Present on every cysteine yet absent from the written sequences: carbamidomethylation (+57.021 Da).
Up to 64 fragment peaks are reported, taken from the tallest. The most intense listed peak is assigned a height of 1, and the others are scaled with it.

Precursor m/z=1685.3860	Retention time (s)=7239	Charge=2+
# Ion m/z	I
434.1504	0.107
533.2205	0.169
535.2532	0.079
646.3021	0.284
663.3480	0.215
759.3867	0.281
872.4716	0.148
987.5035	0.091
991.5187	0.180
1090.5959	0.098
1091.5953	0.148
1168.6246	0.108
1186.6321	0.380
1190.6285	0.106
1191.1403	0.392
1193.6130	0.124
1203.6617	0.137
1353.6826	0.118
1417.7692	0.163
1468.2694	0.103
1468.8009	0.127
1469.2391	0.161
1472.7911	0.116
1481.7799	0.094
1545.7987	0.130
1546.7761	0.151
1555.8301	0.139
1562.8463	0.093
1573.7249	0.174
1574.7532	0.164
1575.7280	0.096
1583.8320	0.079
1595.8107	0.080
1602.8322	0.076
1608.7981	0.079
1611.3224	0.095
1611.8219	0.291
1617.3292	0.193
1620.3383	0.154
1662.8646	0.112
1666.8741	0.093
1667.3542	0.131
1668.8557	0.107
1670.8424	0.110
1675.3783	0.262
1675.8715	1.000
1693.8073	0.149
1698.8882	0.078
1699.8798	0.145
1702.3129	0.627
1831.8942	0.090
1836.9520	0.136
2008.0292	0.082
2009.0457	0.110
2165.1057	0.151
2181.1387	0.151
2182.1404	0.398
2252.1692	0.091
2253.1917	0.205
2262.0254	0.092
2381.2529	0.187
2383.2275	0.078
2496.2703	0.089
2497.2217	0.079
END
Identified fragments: 535.2532: y4+; 663.3480: y5+ +K; 1583.8320: y27++; 434.1504: b4+; 533.2205: b5+ +V; 646.3021: b6+ +L; 759.3867: b7+ +L; 872.4716: b8+ +L; 987.5035: b9+ +D; 1186.6321: b11+ +KA; 1668.8557: b15+; 1353.6826: b24++; 1481.7799: b26++ +KQ; 1611.8219: b28++ +EM; 1545.7987: y13-H2O+; 1546.7761: y13-NH3+; 2165.1057: y18-H2O+; 1168.6246: b11-H2O+; 1472.7911: b26-H2O++; 1602.8322: b28-H2O++; 1675.8715: prec-H2O++
Top candidate: MACAVLLLDKAPTFHHM[Oxidation]QVLVNTVKQEMK selected as M+1
How sure: 0.50
Also possible: MACAVLLLDKAPTFHHM[Oxidation]QVLVN[Deamidated]TVKQEMK, 0.35; another sequence or form, 0.15
Either deamidation, or the instrument picked a heavier isotope.
Species: Nematostella vectensis

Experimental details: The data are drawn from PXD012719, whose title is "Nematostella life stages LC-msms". Sample origin: Nematostella vectensis. Digestion of the proteins employed trypsin. Mass spectrometer Q Exactive, fragmentation HCD.